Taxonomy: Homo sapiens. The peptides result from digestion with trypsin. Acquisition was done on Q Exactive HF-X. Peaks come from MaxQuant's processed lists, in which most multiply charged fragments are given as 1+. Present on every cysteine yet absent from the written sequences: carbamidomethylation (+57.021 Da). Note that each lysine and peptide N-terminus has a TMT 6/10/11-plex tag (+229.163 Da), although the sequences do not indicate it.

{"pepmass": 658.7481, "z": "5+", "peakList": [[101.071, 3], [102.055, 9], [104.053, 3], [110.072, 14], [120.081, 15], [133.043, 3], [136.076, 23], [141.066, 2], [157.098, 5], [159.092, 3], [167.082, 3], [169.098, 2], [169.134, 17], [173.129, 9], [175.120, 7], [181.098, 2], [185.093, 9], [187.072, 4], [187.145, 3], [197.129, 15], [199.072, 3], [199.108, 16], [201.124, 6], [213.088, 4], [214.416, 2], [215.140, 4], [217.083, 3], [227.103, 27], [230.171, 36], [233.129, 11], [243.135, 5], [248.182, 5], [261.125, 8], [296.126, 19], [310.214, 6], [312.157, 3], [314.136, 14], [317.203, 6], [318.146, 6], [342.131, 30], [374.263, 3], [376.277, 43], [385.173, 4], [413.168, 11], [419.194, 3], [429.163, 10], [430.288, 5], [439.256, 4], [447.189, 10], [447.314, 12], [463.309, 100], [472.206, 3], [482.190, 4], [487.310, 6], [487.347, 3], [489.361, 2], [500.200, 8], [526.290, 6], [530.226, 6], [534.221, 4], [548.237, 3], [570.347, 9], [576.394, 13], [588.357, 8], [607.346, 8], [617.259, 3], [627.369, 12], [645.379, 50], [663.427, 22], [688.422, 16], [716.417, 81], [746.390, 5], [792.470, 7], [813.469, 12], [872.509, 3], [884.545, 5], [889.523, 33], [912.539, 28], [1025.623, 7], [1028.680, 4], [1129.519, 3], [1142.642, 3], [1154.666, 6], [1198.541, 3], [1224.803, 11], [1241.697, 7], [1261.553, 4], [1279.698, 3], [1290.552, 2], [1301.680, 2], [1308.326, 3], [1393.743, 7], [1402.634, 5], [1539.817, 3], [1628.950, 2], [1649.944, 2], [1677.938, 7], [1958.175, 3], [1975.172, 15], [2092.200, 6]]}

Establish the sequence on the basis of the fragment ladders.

In neutral form, the 5+ precursor at m/z 658.7481 has a mass of 3288.704 Da.

y ions, from the C-terminus, starting at water plus a proton (19.018):
y1 376.277: +357.259 = K(+229.16)
y2 463.309: +87.032 = S
y3 576.394: +113.085 = L/I
y4 663.427: +87.033 = S
y5 792.470: +129.043 = E
y6 889.523: +97.053 = P
y? 1301.680: +412.157 = an unresolved gap
Whole peptide (MH+) minus the last y ion: 1988.03 = an unresolved gap

From the N-terminus, the b series, with one proton (1.007) as its origin:
b1 317.203: +316.196 = S with the terminal +229.16
b2 430.288: +113.085 = L/I
b3 487.310: +57.022 = G
b4 588.357: +101.047 = T
b5 645.379: +57.022 = G
b6 716.417: +71.038 = A
b7 813.469: +97.052 = P
b8 912.539: +99.070 = V
b9 1025.623: +113.084 = L/I
b10 1154.666: +129.043 = E
b11 1241.697: +87.031 = S

Given the precursor mass, the b ion at 1241.697 and the y ion at 1301.680 break bonds that are 747.34 apart: an unresolved gap

Result: SLGTGAPVLES[gap 747.34][gap 412.157]PESLSK, incomplete where a mass is shown. L stands for leucine or isoleucine, which have the same mass.

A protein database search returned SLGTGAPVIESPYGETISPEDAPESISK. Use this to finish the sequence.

- PYGETIS: calculated 747.344, observed 747.34
- PEDA: calculated 412.159, observed 412.157
Total: 3288.702 Da calculated, 3288.704 Da from the precursor.

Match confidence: firm, 99%
Peak annotations:
102.055	immonium E
136.076	immonium Y
157.098	internal SP-28
167.082	internal SP-18
169.098	internal AP
169.134	internal PV-28
173.129	internal IS-28
185.093	internal SP
187.072	internal GE
187.145	internal TI-28
197.129	internal PV
199.072	internal ES-18
199.108	internal PE-28
201.124	internal IS
215.140	internal TI
217.083	internal ES
227.103	internal PE
230.171	tag ion
233.129	internal PY-28
243.135	internal IE
261.125	internal PY
296.126	internal ESP-18
310.214	internal PVI
314.136	internal ESP
317.203	b1
318.146	internal PYG
342.131	internal PED
376.277	y1
385.173	internal APES
413.168	internal PEDA
429.163	internal SPED
430.288	b2
439.256	internal PVIE
447.189	internal PYGE
463.309	y2
487.310	b3
526.290	internal PVIES
548.237	internal PYGET
570.347	b4-18
576.394	y3
588.357	b4
627.369	b5-18
645.379	b5
663.427	y4
688.422	a6
716.417	b6
792.470	y5
813.469	b7
884.545	a8
889.523	y6
912.539	b8
1025.623	b9
1154.666	b10
1241.697	b11
1301.680	y10